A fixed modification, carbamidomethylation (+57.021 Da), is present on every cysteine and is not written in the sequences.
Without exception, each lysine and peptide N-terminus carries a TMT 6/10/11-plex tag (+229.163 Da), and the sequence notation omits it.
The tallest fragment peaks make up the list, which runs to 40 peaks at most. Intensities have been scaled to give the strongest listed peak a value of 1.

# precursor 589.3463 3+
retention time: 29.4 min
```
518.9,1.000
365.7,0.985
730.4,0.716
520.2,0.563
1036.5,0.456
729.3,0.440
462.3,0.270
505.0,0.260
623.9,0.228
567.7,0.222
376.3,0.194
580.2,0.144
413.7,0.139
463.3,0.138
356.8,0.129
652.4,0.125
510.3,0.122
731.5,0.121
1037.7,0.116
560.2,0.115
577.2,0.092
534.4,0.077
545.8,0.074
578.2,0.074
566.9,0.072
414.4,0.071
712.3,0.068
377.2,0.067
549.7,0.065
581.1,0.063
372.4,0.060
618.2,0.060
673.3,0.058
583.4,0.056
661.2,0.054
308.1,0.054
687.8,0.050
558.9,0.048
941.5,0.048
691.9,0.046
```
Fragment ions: 376.3 is y(1) +K; 520.2 is y(3) +GS; 730.4 is y(5) +PL; 365.7 is y(5) 2+; 729.3 is b(4); 1036.5 is b(7) +PPL; 518.9 is b(7) 2+; 623.9 is b(9) 2+ +PL; 652.4 is b(10) 2+ +G; 583.4 is parent-H2O 3+; 377.2 is y(1) isotope; 731.5 is y(5) isotope
Likeliest peptide: QQENPPLPLGSK (good)
Modifications: only the fixed ones; Molecular formula: C73[13C]8H134N18[15N]2O23; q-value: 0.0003; Organism: Homo sapiens; Neutral mass: 1765.017 Da

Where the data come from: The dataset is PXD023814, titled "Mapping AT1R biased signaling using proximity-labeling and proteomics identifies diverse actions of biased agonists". The sample was prepared from Homo sapiens. Conditions of this sample: material: cells (streptavidin-enriched proximity-labeled proteins); genotype: doxycycline-inducible AT1R-APEX overexpression; extract: biotin-streptavidin enrichment; method: TMT multiplexed labeling, Orbitrap. enzyme=trypsin. Fragmentation was carried out by CID. Fragment tolerance: 0.5 m/z.